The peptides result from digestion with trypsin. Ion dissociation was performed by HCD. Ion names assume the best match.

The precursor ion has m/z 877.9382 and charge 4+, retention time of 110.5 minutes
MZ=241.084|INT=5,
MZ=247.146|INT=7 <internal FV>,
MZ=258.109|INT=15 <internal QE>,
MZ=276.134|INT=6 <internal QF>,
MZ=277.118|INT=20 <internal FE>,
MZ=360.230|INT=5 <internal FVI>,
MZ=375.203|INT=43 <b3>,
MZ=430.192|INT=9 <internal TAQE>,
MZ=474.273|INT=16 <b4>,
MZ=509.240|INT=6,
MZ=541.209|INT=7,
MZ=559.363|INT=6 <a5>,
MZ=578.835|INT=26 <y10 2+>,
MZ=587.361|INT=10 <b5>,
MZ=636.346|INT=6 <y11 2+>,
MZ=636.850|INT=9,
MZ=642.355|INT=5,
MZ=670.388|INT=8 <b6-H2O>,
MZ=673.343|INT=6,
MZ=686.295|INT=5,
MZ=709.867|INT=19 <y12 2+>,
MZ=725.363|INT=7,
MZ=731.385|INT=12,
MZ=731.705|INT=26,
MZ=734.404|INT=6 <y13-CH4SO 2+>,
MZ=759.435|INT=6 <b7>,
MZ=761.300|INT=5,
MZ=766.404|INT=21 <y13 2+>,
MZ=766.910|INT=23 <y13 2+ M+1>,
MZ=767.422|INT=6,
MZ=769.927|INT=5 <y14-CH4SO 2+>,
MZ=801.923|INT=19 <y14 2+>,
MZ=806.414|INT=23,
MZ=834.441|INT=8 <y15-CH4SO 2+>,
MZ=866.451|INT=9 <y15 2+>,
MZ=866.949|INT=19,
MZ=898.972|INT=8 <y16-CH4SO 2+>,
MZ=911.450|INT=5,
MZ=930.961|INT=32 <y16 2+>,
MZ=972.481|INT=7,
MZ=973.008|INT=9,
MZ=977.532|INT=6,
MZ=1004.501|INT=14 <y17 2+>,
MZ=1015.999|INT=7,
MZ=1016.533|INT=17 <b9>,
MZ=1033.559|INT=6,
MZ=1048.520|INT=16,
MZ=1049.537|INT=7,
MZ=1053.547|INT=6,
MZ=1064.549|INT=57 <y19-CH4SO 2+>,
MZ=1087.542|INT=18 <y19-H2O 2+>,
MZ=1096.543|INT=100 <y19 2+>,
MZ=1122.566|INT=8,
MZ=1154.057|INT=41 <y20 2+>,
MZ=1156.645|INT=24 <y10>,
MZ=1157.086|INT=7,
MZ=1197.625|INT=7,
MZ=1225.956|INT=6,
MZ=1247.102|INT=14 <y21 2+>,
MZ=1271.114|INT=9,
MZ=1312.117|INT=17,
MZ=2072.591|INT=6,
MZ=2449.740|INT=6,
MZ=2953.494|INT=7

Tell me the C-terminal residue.
Arginine (R)

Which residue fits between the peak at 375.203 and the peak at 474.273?
A residue mass of 99.068, that of valine (V), matches the observed gap of 99.070.

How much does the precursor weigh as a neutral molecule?
Take the m/z, subtract 1.00728, multiply what remains by 4, and you get 3507.724 Da.

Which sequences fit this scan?
1. VQFVITAQEWDPSFEEALM[+15.9949]DNPSLAFVRPR (almost certain)

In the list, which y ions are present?
y10, y11, y12, y13, y14, y15, y16, y17, y19, y20 and y21.

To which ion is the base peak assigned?
Ion: y19 2+. m/z: 1096.543. Corresponds to the last 19 residues (PSFEEALMDNPSLAFVRPR), charge 2+.

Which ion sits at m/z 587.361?
m/z: 587.361 | Ion: b5 | Description: the first 5 residues (VQFVI), charge 1+

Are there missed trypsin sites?
Missed cleavages: none.